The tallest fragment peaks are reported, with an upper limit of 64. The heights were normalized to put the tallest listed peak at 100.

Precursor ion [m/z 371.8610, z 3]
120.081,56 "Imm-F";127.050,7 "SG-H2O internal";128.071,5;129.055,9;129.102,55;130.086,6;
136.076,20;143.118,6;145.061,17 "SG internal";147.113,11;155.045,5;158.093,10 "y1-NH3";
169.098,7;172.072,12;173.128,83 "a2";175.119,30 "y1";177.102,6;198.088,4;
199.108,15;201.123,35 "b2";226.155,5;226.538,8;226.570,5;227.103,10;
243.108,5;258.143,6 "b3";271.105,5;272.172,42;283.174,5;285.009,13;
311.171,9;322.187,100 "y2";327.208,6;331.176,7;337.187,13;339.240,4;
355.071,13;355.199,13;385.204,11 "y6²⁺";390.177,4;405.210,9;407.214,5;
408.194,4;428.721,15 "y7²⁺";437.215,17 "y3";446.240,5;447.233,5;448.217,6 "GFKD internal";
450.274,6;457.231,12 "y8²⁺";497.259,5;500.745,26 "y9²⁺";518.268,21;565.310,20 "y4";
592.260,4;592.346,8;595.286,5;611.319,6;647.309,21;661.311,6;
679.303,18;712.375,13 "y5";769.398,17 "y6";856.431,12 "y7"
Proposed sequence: LSGSGFKDFR (high, 99%)
Precursor error: -0.3 ppm; Bond coverage: 9 of 9; Protein match: Uncharacterized protein (Ferpe_0777, H9UBK1); Position in protein: 224-233; Neutral mass: 1112.561 Da

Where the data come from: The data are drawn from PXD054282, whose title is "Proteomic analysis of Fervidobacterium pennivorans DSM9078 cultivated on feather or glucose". Biological source: Fervidobacterium pennivorans DSM 9078. Conditions of this sample: strain: DSM 9078; genome: CP003260. Digested with trypsin. Recorded on Orbitrap Exploris 480.